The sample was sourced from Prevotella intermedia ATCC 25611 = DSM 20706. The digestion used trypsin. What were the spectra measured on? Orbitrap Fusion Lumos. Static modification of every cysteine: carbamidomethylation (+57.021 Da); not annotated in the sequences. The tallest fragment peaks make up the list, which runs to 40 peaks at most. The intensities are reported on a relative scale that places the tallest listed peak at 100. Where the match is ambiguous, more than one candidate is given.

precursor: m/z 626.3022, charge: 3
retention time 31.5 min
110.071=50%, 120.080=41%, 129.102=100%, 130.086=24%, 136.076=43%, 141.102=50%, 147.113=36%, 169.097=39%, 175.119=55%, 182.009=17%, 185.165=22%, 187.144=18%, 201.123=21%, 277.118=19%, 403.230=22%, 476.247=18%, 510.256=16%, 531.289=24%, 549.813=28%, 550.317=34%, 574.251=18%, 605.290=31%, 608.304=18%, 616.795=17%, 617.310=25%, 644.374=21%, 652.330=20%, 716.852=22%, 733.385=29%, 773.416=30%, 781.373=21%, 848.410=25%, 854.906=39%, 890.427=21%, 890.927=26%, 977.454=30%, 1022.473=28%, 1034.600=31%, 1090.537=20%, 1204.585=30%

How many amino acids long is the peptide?
It has 16 residues.

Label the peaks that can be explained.
175.119 is y(1) +R, 476.247 is y(4) +ATE, 605.290 is y(5) +E, 733.385 is y(6) +K, 848.410 is y(7) +D, 977.454 is y(8) +E, 1090.537 is y(9) +L, 1204.585 is y(10) +N, 652.330 is y(11)++ +V, 716.852 is y(12)++ +E, 781.373 is y(13)++ +E, 854.906 is y(14)++ +F, 890.427 is y(15)++ +A, 169.097 is b(2) +PA, 574.251 is b(5) +FEE, 141.102 is a(2), 277.118 is int. FE, 120.080 is imm. F, 890.927 is y(15)++ isotope

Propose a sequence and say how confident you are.
PAFEEVNLEDKEATER
Probability: 99%
Lower-ranked matches: none found

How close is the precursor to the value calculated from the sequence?
The error is -0.1 ppm, given a calculated m/z of 626.3023.